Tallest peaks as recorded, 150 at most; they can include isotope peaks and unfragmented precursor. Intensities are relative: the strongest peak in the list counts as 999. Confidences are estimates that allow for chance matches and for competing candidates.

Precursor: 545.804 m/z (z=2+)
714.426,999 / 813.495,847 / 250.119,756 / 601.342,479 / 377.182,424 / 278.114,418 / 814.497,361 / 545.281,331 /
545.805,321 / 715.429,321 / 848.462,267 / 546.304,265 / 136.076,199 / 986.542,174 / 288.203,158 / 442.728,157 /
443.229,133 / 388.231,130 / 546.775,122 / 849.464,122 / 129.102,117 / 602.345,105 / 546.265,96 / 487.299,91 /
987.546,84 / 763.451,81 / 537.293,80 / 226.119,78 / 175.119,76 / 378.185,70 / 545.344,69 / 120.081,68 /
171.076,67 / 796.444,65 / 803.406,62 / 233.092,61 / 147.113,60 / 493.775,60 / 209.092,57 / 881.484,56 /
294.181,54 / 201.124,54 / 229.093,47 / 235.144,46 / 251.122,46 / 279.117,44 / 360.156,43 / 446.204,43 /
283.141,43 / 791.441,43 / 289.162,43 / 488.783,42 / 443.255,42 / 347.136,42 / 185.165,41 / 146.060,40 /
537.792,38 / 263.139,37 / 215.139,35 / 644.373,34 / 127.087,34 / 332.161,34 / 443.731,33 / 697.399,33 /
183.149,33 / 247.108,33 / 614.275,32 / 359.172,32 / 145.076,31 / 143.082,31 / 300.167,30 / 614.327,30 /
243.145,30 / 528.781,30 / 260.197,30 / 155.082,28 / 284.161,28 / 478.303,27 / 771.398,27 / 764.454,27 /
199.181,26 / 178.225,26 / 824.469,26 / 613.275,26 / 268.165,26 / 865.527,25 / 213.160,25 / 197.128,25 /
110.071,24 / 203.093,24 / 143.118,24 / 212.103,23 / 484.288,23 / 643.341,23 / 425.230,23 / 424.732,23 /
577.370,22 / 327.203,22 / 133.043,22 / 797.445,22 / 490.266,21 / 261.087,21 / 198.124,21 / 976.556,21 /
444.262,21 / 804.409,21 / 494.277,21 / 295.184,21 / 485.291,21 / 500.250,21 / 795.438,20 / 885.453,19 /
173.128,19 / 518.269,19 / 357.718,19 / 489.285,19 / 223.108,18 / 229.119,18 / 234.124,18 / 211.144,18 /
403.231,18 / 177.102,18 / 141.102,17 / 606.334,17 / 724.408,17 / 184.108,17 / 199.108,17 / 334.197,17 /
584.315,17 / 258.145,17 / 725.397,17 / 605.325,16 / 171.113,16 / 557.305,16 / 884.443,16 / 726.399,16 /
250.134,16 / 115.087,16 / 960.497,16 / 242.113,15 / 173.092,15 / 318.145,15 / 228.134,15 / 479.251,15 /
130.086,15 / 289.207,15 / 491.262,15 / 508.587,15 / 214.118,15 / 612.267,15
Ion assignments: 545.81 (precursor++), 848.46 (y7), 546.30 (precursor++ M+1), 288.20 (y2), 849.46 (y7 M+1), 537.29 (precursor-NH3++), 226.12 (b2-NH3), 175.12 (y1), 120.08 (imm. F), 803.41 (b7), 283.14 (b3-NH3), 791.44 (y6), 488.78 (y8++), 537.79 (precursor-NH3++ M+1), 644.37 (y5), 300.17 (b3), 243.15 (b2), 425.23 (y7++ M+1), 424.73 (y7++), 976.56 (y8), 804.41 (b7 M+1), 489.29 (y8++ M+1), 403.23 (y3), 289.21 (y2 M+1)
Ranking:
1. NKGFQLDLR (85%)
2. something unlisted (15%)
Modified residues: none
Theoretical neutral mass: 1089.5931 Da
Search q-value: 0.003
Source protein: Fibrillin-1 (FBN1, P35555)
Location: 477-485
Species: Homo sapiens
Termini: one end was not made by the enzyme

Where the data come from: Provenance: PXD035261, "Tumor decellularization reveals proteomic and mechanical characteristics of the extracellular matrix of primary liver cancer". The sample was sourced from Homo sapiens. The study characterizes the extracellular matrix of primary liver cancers (hepatocellular carcinoma and cholangiocarcinoma) by decellularizing tumor and adjacent liver tissue and profiling the matrix proteome, alongside mechanical testing. Tumor and adjacent non-tumor matrix scaffolds from patients were analyzed by label-free proteomics, some with repeat injections. Proteins were digested with trypsin. The mass spectrometer used was Orbitrap Fusion Lumos, with HCD as the fragmentation method.